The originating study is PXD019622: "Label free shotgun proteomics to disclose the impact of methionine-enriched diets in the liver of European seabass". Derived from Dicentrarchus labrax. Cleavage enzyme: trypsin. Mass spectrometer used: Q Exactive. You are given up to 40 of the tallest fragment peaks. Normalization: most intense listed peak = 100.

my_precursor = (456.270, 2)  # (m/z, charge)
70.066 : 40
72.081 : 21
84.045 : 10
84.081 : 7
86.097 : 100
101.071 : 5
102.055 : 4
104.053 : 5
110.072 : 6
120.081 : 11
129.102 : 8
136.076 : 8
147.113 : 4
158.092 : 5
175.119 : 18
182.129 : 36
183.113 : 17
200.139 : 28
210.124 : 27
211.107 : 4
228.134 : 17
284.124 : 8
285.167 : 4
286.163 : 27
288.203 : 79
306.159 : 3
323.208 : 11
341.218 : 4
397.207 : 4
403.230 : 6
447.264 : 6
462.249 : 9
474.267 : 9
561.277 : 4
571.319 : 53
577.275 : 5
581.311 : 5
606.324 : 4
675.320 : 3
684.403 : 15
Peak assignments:
Imm-P 70.066
Imm-V 72.081
Imm-Q-NH3 84.045
Imm-L/I 86.097
a1 101.071
y1-NH3 158.092
y1 175.119
a2 200.139
b2-H2O 210.124
b2-NH3 211.107
b2 228.134
int. PAD 284.124
y5++ 286.163
y2 288.203
b3-H2O 323.208
b3 341.218
int. LPAD 397.207
y3 403.230
prec-H2O++ 447.264
y4 474.267
y5 571.319
b6-H2O 606.324
y6 684.403
Suggested sequence: QVLPADLR
Estimated confidence: 99%
Modifications: none; Chemical formula: C40H70N12O12; Monoisotopic mass: 910.5236 Da; Cleavages seen: 6 of 7; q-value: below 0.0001; Residues whose order the peaks leave open: Q1-V2